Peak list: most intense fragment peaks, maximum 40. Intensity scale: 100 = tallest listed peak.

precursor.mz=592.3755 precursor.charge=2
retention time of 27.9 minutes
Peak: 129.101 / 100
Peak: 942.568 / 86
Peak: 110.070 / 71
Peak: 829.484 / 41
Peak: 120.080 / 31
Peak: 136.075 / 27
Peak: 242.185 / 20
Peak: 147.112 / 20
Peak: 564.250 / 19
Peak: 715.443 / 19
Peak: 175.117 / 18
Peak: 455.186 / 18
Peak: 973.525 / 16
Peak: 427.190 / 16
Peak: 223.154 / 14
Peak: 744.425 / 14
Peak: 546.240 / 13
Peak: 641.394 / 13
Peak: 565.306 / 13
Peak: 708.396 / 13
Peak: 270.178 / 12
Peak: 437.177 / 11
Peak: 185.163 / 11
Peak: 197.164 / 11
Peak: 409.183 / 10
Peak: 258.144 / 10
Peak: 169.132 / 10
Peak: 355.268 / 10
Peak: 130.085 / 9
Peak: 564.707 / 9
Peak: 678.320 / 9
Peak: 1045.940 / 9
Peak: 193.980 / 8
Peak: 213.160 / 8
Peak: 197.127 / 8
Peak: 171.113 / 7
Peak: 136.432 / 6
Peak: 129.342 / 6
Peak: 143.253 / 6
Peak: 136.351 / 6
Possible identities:
#1 LKLNGTVIVAR [0.90]
Modified residues: none | Intensity explained: 29% | Bond coverage: 4 of 10 | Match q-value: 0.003 | Protein match: Fumarate hydratase class I (Fjoh_0881, A5FLK6) | Protein positions: 379-389 | Measured neutral mass: 1182.736 Da | Order taken from the database: L1-K2, G5-A10
Assigned peaks:
| m/z | ion |
|---|---|
| 175.12 | y1 |
| 715.44 | y7 |
| 829.48 | y8 |
| 942.57 | y9 |
| 242.19 | b2 |
| 355.27 | b3 |
| 641.39 | y6-NH3 |
| 258.14 | internal-GTV |

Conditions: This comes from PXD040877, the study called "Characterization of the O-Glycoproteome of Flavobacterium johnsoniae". Material from Flavobacterium johnsoniae UW101 was analysed. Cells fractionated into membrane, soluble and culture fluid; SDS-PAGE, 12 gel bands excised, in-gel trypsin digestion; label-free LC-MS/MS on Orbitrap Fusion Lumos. The peptides come from proteins digested with trypsin. Data were collected on Orbitrap Fusion Lumos.